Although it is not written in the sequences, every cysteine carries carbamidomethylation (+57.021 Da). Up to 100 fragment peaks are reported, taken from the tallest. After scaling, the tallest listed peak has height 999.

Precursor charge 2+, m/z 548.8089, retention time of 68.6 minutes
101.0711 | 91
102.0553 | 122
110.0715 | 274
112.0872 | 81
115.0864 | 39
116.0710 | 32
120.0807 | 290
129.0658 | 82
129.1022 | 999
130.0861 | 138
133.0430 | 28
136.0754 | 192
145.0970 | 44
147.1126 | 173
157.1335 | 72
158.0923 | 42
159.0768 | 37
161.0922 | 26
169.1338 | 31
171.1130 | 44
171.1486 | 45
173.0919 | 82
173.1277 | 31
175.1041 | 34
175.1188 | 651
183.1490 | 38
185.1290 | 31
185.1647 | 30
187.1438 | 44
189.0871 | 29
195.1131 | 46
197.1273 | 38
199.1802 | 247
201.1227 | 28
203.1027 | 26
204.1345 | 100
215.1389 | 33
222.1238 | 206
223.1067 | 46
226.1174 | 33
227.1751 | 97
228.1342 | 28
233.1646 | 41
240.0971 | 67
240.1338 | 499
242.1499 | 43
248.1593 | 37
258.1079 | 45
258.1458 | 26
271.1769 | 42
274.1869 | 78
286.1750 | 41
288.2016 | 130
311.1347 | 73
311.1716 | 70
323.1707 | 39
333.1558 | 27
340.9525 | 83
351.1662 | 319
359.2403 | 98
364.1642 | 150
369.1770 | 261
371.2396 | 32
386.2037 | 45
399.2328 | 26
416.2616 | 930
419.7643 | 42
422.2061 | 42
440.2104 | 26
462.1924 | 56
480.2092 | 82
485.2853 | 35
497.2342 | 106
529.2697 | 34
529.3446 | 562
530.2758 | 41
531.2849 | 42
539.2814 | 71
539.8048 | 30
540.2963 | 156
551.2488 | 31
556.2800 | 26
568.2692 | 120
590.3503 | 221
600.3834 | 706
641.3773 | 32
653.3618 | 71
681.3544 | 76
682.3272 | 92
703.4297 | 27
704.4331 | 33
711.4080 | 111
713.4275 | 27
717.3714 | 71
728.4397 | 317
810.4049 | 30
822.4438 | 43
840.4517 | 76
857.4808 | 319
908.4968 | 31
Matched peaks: 101.0711 imm. Q; 102.0553 imm. E; 112.0872 imm. R-NH3; 129.0658 internal GA; 157.1335 internal AI-CO; 158.0923 y1-NH3; 171.1130 internal IG; 175.1188 y1; 185.1290 internal AI; 222.1238 b2-H2O; 223.1067 b2-NH3; 240.0971 internal EQ-H2O; 240.1338 b2; 242.1499 internal AIG; 258.1079 internal EQ; 258.1458 internal KE; 271.1769 y2-NH3; 288.2016 y2; 351.1662 b3-H2O; 359.2403 y3; 369.1770 b3; 386.2037 internal KEQ; 399.2328 y4-NH3; 416.2616 y4; 480.2092 b4-NH3; 497.2342 b4; 529.3446 y5; 539.8048 p-H2O++; 540.2963 p-NH3++; 551.2488 b5-NH3; 568.2692 b5; 600.3834 y6; 653.3618 a6; 681.3544 b6; 711.4080 y7-NH3; 728.4397 y7; 840.4517 y8-NH3; 857.4808 y8
Best hit: (pyro)-QKEQAIGAIR
Match probability: 99%
Modifications: cyclisation to pyroglutamate on the N-terminus
Elemental formula: C47H81N15O15
Calculated monoisotopic mass: 1095.6037 Da
Protein match: UPF0488 protein C8orf33 (C8orf33, Q9H7E9)

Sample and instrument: Sampled organism(s): Homo sapiens. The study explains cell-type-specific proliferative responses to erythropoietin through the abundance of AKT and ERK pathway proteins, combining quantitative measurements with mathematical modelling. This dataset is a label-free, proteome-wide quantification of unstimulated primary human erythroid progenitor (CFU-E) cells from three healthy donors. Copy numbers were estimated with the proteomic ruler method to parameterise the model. Sample details: strain: primary erythroid progenitor (CFU-E) cells; material: whole cell lysate; clinical group: healthy donor; treatment: unstimulated, growth factor deprived; method: label-free LC-MS/MS, Q Exactive. For digestion, trypsin was used. For these spectra the fragmentation method was HCD.